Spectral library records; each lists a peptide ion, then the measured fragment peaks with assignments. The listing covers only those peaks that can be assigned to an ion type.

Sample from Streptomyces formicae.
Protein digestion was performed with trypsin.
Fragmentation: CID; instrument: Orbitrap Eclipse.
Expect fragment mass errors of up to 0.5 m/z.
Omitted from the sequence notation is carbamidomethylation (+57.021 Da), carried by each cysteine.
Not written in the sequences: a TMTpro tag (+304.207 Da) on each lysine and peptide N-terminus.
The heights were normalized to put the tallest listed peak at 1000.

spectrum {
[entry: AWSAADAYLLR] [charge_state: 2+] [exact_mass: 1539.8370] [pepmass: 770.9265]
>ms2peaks
{635.4, 1000} y5; {906.5, 985} b6; {1165.6, 466} y10; {762.3, 346} precursor-H2O++; {376.3, 235} b1;
{979.6, 231} y9; {636.4, 189} y5 iso1; {1140.6, 143} b8; {562.3, 139} b2; {1253.6, 127} b9;
{720.5, 120} b4; {649.4, 109} b3; {977.4, 107} b7; {702.3, 105} b4-H2O; {1166.5, 90} y10 iso1;
{1366.7, 89} b10
}
Match probability: 0.99

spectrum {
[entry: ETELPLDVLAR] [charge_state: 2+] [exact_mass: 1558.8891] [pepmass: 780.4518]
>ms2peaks
{1102.6, 1000} b7; {458.3, 992} y4; {664.3, 555} b3; {1126.7, 466} y10; {896.6, 367} y8;
{434.3, 362} b1; {771.5, 314} precursor-H2O++; {749.4, 275} a4; {759.5, 193} b4-H2O; {341.2, 186} y3-H2O;
{1385.8, 160} b10; {1127.7, 144} y10 iso1; {1103.6, 132} b7 iso1; {1025.7, 107} y9; {1201.6, 102} b8;
{783.5, 94} y7
}
Match probability: 0.99

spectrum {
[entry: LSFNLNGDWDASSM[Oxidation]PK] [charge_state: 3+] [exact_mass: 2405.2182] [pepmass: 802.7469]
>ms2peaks
{548.4, 1000} y2; {920.9, 340} b14-H2O++; {549.3, 170} y2 iso1; {769.3, 161} b11++; {813.4, 101} b12++;
{1165.6, 77} b8; {869.5, 76} y5; {695.4, 74} y3; {930.0, 71} b14++; {1537.7, 66} b11;
{847.4, 66} b13-H2O++; {879.5, 63} b5; {993.5, 62} b6; {418.3, 58} b1; {676.3, 57} b9++;
{451.3, 56} y1; {1351.7, 53} b9; {766.5, 46} b4; {1466.6, 45} b10; {1166.6, 42} b8 iso1;
{1538.7, 41} b11 iso1; {652.4, 34} b3; {1624.8, 33} b12; {733.9, 27} b10++; {1055.6, 26} y7;
{994.6, 25} b6 iso1; {1352.7, 23} b9 iso1; {348.2, 22} y3++; {940.5, 22} y6; {1625.8, 21} b12 iso1;
{861.4, 20} b5-H2O
}
Match probability: 0.99

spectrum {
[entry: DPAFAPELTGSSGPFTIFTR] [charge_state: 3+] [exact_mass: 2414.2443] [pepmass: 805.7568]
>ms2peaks
{938.5, 1000} y8; {643.4, 577} b10-H2O++; {730.3, 567} b12-H2O++; {881.5, 561} y7; {735.4, 509} b4;
{423.3, 386} y3; {696.3, 373} b11++; {882.4, 331} y7 iso1; {420.2, 309} b1; {1169.6, 287} y11;
{1025.5, 274} y9; {788.4, 245} b5-H2O; {736.4, 214} b4 iso1; {1112.6, 205} y10; {536.3, 186} y4;
{758.9, 168} b13-H2O++; {1113.5, 162} y10 iso1; {778.5, 159} a5; {1071.0, 135} b18++; {739.4, 133} b12++;
{588.3, 131} b3; {652.7, 130} b10++; {988.0, 123} b17-H2O++; {424.2, 120} y3 iso1; {757.1, 115} y14++;
{441.2, 93} y7++; {1145.6, 85} b8
}
Match probability: 0.99